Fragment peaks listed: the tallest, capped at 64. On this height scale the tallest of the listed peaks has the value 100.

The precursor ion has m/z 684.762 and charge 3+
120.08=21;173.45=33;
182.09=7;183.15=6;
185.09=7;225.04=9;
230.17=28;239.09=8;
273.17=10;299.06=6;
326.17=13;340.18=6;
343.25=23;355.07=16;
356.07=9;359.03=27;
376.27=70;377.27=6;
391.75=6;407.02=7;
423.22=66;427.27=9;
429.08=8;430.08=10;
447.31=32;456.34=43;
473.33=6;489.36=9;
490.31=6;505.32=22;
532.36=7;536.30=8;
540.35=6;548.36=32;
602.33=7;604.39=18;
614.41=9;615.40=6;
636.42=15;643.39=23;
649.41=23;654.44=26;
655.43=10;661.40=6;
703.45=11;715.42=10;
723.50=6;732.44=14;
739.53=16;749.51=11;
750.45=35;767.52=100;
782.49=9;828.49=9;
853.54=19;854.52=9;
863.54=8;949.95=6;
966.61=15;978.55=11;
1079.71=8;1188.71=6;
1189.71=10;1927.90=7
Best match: [TMT6plex]-LIPTLPPLDITTTAK[TMT6plex]
Conf.: confident, 99%
Other candidates: none
Theoretical neutral mass: 2051.2648 Da | Share of listed intensity explained: 58% | Bond coverage: 12 of 14 | Neutral mass: 2051.264 Da | Residues the ladder does not order: P3-T4, P7-L8
What each peak is: {"767.52": "b5", "376.27": "y1", "423.22": "int. PPLD", "456.34": "b2", "750.45": "y5", "548.36": "y3", "447.31": "y2", "230.17": "tag ion", "654.44": "b4", "343.25": "b1", "649.41": "y4", "643.39": "y10 2+", "739.53": "a5", "636.42": "b4-H2O", "732.44": "y5-H2O", "326.17": "int. PLD", "749.51": "b5-H2O", "978.55": "y7", "536.30": "int. PPLDI", "863.54": "y6", "1188.71": "y9"}

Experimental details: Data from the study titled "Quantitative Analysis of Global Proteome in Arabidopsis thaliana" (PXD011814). Source species: Arabidopsis thaliana. Sample details: material: seedling. Digested with trypsin. Precursors were fragmented using HCD; instrument: Q Exactive.